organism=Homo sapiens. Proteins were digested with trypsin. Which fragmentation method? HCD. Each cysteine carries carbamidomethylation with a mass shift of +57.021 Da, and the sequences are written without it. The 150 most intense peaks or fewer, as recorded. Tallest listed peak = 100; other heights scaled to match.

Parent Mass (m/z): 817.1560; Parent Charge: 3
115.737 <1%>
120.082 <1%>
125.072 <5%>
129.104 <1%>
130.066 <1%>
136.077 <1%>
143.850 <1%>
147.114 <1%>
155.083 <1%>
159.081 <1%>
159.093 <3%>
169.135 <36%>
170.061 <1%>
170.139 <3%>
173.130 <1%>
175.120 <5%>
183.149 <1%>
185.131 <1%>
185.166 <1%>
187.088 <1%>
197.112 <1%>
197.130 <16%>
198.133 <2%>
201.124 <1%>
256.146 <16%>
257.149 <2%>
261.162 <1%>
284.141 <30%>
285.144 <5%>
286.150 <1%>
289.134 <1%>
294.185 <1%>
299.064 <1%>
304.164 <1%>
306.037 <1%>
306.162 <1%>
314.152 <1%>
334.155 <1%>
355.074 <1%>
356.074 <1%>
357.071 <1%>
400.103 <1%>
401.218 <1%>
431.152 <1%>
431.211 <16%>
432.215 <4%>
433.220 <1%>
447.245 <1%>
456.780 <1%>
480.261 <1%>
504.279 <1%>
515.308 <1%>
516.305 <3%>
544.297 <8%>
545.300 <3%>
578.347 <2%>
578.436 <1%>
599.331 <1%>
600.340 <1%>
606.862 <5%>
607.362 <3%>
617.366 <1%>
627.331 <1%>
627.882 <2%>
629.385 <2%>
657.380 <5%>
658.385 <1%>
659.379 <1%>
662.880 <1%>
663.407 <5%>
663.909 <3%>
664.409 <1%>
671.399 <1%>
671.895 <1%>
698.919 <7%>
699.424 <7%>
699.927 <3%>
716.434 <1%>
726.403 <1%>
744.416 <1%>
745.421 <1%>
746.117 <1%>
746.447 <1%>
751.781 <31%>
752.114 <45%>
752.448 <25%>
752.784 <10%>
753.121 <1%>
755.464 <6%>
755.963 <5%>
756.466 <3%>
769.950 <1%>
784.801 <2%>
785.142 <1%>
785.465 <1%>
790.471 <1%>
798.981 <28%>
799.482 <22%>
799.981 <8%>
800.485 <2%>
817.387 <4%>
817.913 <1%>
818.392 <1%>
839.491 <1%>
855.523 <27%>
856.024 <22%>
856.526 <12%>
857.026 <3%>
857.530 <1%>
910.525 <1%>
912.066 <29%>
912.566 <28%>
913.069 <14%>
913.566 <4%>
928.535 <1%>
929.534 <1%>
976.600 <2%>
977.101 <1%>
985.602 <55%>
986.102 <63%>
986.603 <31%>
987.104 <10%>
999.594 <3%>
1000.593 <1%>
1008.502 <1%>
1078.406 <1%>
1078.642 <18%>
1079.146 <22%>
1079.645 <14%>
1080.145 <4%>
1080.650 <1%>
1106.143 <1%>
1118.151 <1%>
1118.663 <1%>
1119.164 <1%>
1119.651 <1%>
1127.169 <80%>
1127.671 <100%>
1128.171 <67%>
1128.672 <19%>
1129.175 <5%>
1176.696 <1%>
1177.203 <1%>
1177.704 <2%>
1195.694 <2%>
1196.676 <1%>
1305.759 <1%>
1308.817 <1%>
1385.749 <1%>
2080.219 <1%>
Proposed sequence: PVPWFLLSLALGRSPVVLSLER, confident, 99%
Formula: C117H189N29O28
Calculated mass: 2448.4257 Da
Mass error: +8.4 ppm
Protein: Interleukin-17 receptor C (IL17RC, Q8NAC3)
Protein positions: 2-23
Peak identities:
imm. F: 120.082
imm. W: 159.093
a2: 169.135
a2 iso1: 170.139
internal LS-CO: 173.130
y1: 175.120
internal LA: 185.131
b2: 197.130
b2 iso1: 198.133
internal LS: 201.124
internal PW-CO: 256.146
internal PW-CO iso1: 257.149
internal FL: 261.162
internal PW: 284.141
internal PW iso1: 285.144
internal PW iso2: 286.150
b3: 294.185
y2: 304.164
internal WF-CO: 306.162
internal WF: 334.155
internal PWF: 431.211
internal PWF iso1: 432.215
internal PWF iso2: 433.220
internal WFL: 447.245
y8 2+: 456.780
b4: 480.261
y4: 504.279
internal PWFL: 544.297
internal PWFL iso1: 545.300
y10 2+: 578.347
y11 2+: 606.862
y11 2+ iso1: 607.362
y5: 617.366
b5: 627.331
internal PWFLL: 657.380
internal PWFLL iso1: 658.385
y12 2+: 663.407
y12 2+ iso1: 663.909
y12 2+ iso2: 664.409
y13 2+: 698.919
y13 2+ iso1: 699.424
y13 2+ iso2: 699.927
y6: 716.434
internal PWFLLS: 744.416
internal PWFLLS iso1: 745.421
y20 3+: 751.781
y20 3+ iso1: 752.114
y20 3+ iso2: 752.448
y20 3+ iso3: 752.784
y14 2+: 755.464
y14 2+ iso1: 755.963
y14 2+ iso2: 756.466
y21 3+: 784.801
y21 3+ iso1: 785.142
y15-NH3 2+: 790.471
y15 2+: 798.981
y15 2+ iso1: 799.482
y15 2+ iso2: 799.981
y15 2+ iso3: 800.485
y16 2+: 855.523
y16 2+ iso1: 856.024
y16 2+ iso2: 856.526
y16 2+ iso3: 857.026
y17 2+: 912.066
y17 2+ iso1: 912.566
y17 2+ iso2: 913.069
y17 2+ iso3: 913.566
y18-H2O 2+: 976.600
y18-H2O 2+ iso1: 977.101
y18 2+: 985.602
y18 2+ iso1: 986.102
y18 2+ iso2: 986.603
y18 2+ iso3: 987.104
y9: 999.594
y9 iso1: 1000.593
y19 2+: 1078.642
y19 2+ iso1: 1079.146
y19 2+ iso2: 1079.645
y19 2+ iso3: 1080.145
y20 2+: 1127.169
y20 2+ iso1: 1127.671
y20 2+ iso2: 1128.171
y20 2+ iso3: 1128.672
y21 2+: 1176.696
y21 2+ iso1: 1177.203
y21 2+ iso2: 1177.704
y11-NH3: 1195.694